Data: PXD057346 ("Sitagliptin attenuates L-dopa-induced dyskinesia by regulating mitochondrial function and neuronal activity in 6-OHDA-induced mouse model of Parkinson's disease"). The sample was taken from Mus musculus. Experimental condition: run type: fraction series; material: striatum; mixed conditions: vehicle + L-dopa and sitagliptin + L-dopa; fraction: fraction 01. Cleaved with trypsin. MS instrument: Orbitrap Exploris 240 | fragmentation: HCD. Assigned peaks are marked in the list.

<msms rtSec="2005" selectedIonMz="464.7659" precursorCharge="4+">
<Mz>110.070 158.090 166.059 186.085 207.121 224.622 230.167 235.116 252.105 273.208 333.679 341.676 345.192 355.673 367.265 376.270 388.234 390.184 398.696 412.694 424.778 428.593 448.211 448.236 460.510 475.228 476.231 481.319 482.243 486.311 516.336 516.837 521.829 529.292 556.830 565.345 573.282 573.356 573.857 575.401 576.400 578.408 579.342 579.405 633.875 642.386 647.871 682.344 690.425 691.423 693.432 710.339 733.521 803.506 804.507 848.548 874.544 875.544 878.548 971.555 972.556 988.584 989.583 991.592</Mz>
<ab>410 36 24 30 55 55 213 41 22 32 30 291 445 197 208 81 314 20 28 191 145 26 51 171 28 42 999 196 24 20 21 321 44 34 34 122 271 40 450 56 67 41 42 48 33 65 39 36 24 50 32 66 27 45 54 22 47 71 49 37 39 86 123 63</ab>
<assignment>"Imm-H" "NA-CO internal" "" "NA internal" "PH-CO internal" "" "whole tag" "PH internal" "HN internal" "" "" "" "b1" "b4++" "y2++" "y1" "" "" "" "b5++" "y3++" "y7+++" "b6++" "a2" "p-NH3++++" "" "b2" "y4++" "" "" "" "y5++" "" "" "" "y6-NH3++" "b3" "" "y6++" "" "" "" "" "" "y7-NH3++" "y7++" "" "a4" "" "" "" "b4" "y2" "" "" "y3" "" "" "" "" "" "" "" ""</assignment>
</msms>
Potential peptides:
1. (+229.16)-DMPHNALDK(+229.16)K(+229.16): 0.99
Modifications: a TMT 6/10/11-plex tag on the N-terminus, a TMT 6/10/11-plex tag on K9 and a TMT 6/10/11-plex tag on K10
Formula: C73[13C]12H141N18[15N]3O22S
Bond coverage: 9 of 9
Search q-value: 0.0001
Protein: Protein-tyrosine kinase 2-beta (Ptk2b, Q9QVP9)
Species: Mus musculus
Observed mass: 1855.034 Da